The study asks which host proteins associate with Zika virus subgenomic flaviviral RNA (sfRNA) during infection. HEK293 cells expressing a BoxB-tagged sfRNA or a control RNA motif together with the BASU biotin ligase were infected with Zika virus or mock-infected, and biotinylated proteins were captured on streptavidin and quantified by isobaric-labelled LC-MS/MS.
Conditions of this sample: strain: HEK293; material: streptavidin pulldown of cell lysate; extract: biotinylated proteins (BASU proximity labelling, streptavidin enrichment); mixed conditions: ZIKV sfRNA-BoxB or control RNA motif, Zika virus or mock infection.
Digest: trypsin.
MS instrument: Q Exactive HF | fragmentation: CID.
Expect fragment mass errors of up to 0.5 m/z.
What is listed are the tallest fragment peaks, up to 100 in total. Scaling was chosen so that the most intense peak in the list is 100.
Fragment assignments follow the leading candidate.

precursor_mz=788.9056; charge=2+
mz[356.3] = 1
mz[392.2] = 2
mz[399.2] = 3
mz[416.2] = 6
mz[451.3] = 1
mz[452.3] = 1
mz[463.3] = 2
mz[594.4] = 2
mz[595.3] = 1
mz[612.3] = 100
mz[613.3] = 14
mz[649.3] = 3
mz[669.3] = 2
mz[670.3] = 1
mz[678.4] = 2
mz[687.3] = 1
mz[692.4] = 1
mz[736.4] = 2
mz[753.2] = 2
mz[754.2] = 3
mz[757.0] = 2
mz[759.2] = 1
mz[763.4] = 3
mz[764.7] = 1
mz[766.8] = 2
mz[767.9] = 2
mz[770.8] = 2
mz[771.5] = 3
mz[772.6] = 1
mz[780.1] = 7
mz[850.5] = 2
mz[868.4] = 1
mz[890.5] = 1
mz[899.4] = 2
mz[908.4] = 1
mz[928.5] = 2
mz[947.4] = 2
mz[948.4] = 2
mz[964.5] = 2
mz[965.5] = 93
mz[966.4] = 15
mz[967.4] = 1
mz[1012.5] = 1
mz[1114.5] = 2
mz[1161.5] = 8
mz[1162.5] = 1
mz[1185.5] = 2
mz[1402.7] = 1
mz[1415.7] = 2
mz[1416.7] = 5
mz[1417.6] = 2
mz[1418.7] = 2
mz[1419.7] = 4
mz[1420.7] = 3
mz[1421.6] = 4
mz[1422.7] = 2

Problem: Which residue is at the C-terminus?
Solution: Arginine (R)

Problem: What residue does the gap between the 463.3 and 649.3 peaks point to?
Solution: Subtraction gives 186.0, which matches the residue mass of tryptophan (W) (186.1).

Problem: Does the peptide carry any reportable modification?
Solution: Yes, it bears a TMTpro tag on the N-terminus.

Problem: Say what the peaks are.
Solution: y4 at 416.2, y6 +PV at 612.3, b2 +[TMTpro]-SA at 463.3, b3 +W at 649.3, b4 +N at 763.4, b6 +SD at 965.5, b8 +PV at 1161.5, y4-17 at 399.2, b6-17 at 948.4, precursor-18^2 at 780.1, y6 13C at 613.3, b6 13C at 966.4, b8 13C at 1162.5

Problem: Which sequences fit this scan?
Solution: [TMTpro]-SAWNSDPVPGSR
Certainty: confident, 99%

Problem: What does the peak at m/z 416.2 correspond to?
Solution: m/z 416.2 = y4; the last 4 residues (PGSR), charge 1+.

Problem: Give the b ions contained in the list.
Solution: b2, b3, b4, b6 and b8.

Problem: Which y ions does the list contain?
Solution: y4 and y6.